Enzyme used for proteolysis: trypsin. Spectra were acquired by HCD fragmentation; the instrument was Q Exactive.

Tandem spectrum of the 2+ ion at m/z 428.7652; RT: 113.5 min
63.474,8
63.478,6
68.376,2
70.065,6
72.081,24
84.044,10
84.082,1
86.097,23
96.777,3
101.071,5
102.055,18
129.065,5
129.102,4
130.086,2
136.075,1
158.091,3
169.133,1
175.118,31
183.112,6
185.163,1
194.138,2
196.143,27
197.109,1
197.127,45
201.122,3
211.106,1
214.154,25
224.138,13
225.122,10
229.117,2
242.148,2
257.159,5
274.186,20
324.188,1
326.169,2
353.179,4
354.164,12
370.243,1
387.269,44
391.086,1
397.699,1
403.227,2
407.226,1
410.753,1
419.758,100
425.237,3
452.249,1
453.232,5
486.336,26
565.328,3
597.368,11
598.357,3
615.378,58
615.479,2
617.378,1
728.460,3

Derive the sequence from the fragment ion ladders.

The precursor is at m/z 428.7652, its charge is 2+, and its neutral mass is 855.516 Da.

y fragments, read from the C-terminus, starting with one water and one proton (19.018):
y1 175.118: +156.100 = R
y2 274.186: +99.068 = V
y3 387.269: +113.083 = L/I
y4 486.336: +99.067 = V
y5 615.378: +129.042 = E
y6 728.460: +113.082 = L/I
Going from the last y ion to the whole peptide (MH+): 128.06 = Q

The spectrum is assigned to QIEVLVR, calculated mass 855.518 Da. Telling L from I takes more than these masses.

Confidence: 0.99
Marked peaks: 72.081 = immonium V, 84.044 = immonium E-H2O, 86.097 = immonium L/I, 101.071 = a(1), 102.055 = immonium E, 158.091 = y(1)-NH3, 175.118 = y(1), 201.122 = internal EV-CO, 211.106 = internal EV-H2O, 214.154 = a(2), 224.138 = b(2)-H2O, 225.122 = b(2)-NH3, 229.117 = internal EV, 242.148 = b(2), 257.159 = y(2)-NH3, 274.186 = y(2), 353.179 = b(3)-H2O, 354.164 = b(3)-NH3, 370.243 = y(3)-NH3, 387.269 = y(3), 419.758 = prec-H2O++, 452.249 = b(4)-H2O, 453.232 = b(4)-NH3, 486.336 = y(4), 565.328 = b(5)-H2O, 597.368 = y(5)-H2O, 598.357 = y(5)-NH3, 615.378 = y(5), 728.460 = y(6)